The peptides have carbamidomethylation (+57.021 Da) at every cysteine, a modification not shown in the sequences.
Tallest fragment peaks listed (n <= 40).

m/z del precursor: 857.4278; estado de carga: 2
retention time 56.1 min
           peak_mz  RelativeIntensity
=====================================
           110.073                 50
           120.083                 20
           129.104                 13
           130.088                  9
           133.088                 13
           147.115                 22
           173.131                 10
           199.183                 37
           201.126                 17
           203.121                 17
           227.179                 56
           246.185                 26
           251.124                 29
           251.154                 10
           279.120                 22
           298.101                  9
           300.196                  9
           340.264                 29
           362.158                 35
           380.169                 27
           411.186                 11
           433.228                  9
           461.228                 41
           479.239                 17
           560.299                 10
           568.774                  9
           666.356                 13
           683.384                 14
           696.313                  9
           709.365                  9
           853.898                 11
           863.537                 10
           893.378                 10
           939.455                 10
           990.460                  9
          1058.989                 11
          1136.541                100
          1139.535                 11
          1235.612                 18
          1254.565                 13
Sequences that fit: {"FMTVVPSWEEYTPK": "90%"}
Mods: none | Calculated mass: 1712.8120 Da | Protein: Ribosomal protein L11 methyltransferase (prmA, A0AAW8RA66) | Precursor neutral mass: 1712.841 Da | Residues the ladder does not order: F1-M2, P6-P13
What each peak is: [(1136.541, "y9"), (461.228, "b4-H2O"), (362.158, "b3-H2O"), (251.124, "a2"), (380.169, "b3"), (147.115, "y1"), (279.120, "b2"), (120.083, "Imm-F"), (1235.612, "y10"), (201.126, "internal-TV"), (479.239, "b4"), (129.104, "y1-H2O"), (560.299, "b5-H2O"), (173.131, "internal-TV-CO"), (130.088, "y1-NH3"), (300.196, "internal-TVV"), (709.365, "y12-H2O²⁺"), (568.774, "y9²⁺")]

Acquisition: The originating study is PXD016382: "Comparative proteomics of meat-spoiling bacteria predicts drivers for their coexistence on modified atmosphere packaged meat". The sample: material: bacterial cells; medium: meat simulation medium; time: exponential growth phase. Digestion protease: trypsin. MS2 spectra: HCD, acquired on Q Exactive HF-X.